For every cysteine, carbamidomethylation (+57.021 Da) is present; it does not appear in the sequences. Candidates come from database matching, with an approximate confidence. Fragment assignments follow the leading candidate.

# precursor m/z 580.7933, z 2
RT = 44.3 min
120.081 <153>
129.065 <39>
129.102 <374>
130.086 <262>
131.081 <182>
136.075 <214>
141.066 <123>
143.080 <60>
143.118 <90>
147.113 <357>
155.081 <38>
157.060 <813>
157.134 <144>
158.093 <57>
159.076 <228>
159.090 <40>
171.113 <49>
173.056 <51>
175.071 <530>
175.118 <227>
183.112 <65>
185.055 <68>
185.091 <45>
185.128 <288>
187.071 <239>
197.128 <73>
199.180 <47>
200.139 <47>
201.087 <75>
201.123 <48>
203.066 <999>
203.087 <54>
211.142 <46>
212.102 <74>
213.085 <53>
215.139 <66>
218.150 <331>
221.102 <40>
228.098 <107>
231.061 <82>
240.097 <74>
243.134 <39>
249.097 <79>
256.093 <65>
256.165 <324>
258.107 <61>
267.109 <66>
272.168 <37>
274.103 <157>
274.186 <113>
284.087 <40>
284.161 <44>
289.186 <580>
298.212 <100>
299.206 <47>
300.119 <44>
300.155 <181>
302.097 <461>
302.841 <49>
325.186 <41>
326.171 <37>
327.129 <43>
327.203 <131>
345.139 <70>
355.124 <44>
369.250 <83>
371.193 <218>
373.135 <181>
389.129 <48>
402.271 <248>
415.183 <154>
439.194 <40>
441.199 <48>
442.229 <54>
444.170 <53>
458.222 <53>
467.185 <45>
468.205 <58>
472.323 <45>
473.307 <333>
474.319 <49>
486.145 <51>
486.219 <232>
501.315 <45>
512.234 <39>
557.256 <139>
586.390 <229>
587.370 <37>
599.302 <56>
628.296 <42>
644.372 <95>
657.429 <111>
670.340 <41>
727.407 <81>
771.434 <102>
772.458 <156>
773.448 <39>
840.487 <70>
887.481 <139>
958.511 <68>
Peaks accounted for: y1 147.113, y2 218.150, y3 289.186, y4 402.271, y5 473.307, y6 586.390, y7 657.429, y8 772.458, y9 887.481, y10 958.511, b2 203.066, b3 274.103, b4 389.129, y1-H2O 129.102, y1-NH3 130.086, y2-H2O 200.139, y2-NH3 201.123, b2-H2O 185.055, b3-H2O 256.093, b5-H2O 486.145, a2 175.071, internal-AIA 256.165, internal-IAI 298.212, internal-DAI 300.155, internal-DAD 302.097, internal-AIAA 327.203, internal-AIAI 369.250, internal-DAIA 371.193, internal-ADDA 373.135, internal-DDAI 415.183
Candidate: SDADDAIAIAAK (99%)
Mods: none
Chemical formula: C48H81N13O20
Calculated monoisotopic mass: 1159.5721 Da
Precursor error: -0.0 ppm
Matched intensity: 53%
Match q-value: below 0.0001
Protein: Protein HflC (hflC, B4F269)
Protein positions: 165-176
Taxon: Proteus mirabilis
Neutral mass: 1159.572 Da
Order not shown by the fragments: S1-D2

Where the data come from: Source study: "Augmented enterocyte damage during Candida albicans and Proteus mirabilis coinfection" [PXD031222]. The study's record names Candida albicans and Proteus mirabilis HI4320. Recorded for this sample: strain: HI4320; medium: KBM cell culture medium; treatment: none (unconditioned medium); time: 5 h. The peptides come from proteins digested with trypsin. Source instrument: Q Exactive HF.